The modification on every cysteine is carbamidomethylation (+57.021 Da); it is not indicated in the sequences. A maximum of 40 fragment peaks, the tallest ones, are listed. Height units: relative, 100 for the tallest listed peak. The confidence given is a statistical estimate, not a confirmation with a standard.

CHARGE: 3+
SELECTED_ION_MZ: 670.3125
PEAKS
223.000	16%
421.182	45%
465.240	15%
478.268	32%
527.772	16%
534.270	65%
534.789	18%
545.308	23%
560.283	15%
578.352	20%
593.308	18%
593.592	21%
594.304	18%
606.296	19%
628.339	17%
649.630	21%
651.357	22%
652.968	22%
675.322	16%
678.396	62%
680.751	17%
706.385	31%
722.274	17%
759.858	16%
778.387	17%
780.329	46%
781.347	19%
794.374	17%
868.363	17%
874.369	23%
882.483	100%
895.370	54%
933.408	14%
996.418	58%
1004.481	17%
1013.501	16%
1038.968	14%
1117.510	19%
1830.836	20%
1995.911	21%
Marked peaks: 882.483: b8 | 534.270: y4 | 678.396: b6 | 996.418: y8 | 895.370: y7 | 780.329: y6 | 421.182: y3 | 478.268: b4 | 606.296: b11-H2O++
ID: NILHVTFGMTDDMIMDR (prob. 0.99)
Mods: none
Chemical formula: C85H137N23O27S3
Monoisotopic mass: 2007.9216 Da
Mass error: -3.0 ppm
Intensity explained: 46%
Backbone bonds with an ion: 8 of 16
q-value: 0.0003
Precursor neutral mass: 2007.916 Da

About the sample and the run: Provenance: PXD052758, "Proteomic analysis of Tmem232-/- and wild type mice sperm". In terms of species, the sample is from Mus musculus. Cleavage enzyme: trypsin. Mass spectrometer: timsTOF Pro. Peaks come from MaxQuant's processed lists, in which most multiply charged fragments are given as 1+.